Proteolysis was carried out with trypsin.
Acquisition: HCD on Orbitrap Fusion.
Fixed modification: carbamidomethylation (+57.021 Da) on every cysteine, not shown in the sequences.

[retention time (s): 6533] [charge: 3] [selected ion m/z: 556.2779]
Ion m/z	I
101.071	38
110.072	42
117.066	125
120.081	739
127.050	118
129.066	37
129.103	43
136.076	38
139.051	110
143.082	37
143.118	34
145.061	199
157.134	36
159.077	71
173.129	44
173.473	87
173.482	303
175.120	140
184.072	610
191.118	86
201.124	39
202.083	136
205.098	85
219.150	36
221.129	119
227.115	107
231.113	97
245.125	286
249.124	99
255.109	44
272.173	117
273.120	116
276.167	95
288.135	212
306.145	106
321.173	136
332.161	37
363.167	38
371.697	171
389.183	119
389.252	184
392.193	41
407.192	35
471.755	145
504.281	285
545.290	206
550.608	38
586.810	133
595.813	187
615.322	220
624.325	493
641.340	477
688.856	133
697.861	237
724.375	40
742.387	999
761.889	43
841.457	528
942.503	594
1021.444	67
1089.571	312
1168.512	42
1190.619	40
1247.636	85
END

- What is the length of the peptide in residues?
  The peptide has 16 residues.

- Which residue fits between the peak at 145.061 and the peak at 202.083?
  Gap: 57.022 | Match: glycine (G) | Residue mass: 57.021

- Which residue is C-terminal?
  Arginine, R.

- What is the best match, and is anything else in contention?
  1. GSGAFGTFTVTHDITR (confident)

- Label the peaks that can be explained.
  {"int(GA-CO)": 101.071, "immonium H": 110.072, "a2": 117.066, "immonium F": 120.081, "b2-H2O": 127.050, "int(GA)": 129.066, "b2": 145.061, "int(GT)": 159.077, "int(TV-CO)": 173.129, "y1": 175.120, "b3-H2O": 184.072, "int(TV)": 201.124, "b3": 202.083, "int(FG)": 205.098, "int(TF-CO)": 221.129, "int(TF-H2O)": 231.113, "a4": 245.125, "int(TF)": 249.124, "b4-H2O": 255.109, "b4": 273.120, "y2": 276.167, "int(FGT-H2O)": 288.135, "int(FGT)": 306.145, "y5²⁺": 321.173, "int(SGAF)": 363.167, "y6²⁺": 371.697, "y3": 389.252, "int(GTFT)": 407.192, "y8²⁺": 471.755, "y4": 504.281, "y9²⁺": 545.290, "prec-NH3³⁺": 550.608, "y10-H2O²⁺": 586.810, "y10²⁺": 595.813, "y11-H2O²⁺": 615.322, "y11²⁺": 624.325, "y5": 641.340, "y12-H2O²⁺": 688.856, "y12²⁺": 697.861, "y6-H2O": 724.375, "y6": 742.387, "y14²⁺": 761.889, "y7": 841.457, "y8": 942.503, "y9": 1089.571, "y10": 1190.619, "y11": 1247.636}

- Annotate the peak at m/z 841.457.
  At m/z 841.457 the ion is y7, which denotes the last 7 residues (VTHDITR), charge 1+.

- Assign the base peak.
  The ion y6 gives the peak at m/z 742.387; it corresponds to the last 6 residues (THDITR), charge 1+.